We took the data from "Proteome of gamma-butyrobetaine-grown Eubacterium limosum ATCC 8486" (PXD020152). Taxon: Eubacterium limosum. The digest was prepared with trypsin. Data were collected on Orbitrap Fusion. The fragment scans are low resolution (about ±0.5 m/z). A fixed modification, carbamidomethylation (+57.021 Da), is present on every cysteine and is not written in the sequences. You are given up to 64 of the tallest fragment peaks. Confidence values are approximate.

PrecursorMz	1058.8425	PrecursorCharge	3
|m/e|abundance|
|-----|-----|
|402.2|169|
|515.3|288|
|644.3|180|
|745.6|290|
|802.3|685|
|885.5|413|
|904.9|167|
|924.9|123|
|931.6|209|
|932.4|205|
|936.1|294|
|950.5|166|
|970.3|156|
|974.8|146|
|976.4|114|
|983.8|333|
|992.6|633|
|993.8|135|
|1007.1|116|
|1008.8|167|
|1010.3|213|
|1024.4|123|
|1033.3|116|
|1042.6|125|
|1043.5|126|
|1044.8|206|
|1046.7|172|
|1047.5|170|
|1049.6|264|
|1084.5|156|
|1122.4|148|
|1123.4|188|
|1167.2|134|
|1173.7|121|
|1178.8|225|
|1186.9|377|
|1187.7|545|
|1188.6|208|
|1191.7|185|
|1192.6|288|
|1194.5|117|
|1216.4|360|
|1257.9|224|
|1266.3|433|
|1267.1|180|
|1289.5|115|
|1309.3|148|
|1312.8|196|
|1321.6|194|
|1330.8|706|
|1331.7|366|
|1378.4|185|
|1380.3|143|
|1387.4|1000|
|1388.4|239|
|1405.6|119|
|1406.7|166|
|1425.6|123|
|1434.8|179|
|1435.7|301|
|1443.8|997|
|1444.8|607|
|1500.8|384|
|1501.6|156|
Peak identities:
m/z 402.2: y(3)
m/z 515.3: y(4)
m/z 644.3: y(5)
m/z 745.6: y(6)
m/z 931.6: y(8)
m/z 1191.7: y(10)
m/z 1405.6: y(12)
m/z 885.5: b(16)++
m/z 936.1: b(17)++
m/z 992.6: b(18)++
m/z 1122.4: b(20)++
m/z 1266.3: b(23)++
m/z 1330.8: b(24)++
m/z 1387.4: b(25)++
m/z 1443.8: b(26)++
m/z 1500.8: b(27)++
m/z 1043.5: y(9)-NH3
m/z 1321.6: b(24)-H2O++
m/z 1378.4: b(25)-H2O++
m/z 1434.8: b(26)-H2O++
m/z 802.3: y(7) or b(7)
m/z 1186.9: y(21)++ or b(21)++
Best candidate: RLNFDGVFDTDFGADVTIMEEGTELINR
Conf.: 0.90
PTMs: none; Chemical formula: C138H212N36O48S; Theoretical neutral mass: 3173.4975 Da; Mass error: +2.6 ppm; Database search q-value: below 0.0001; Neutral mass: 3173.506 Da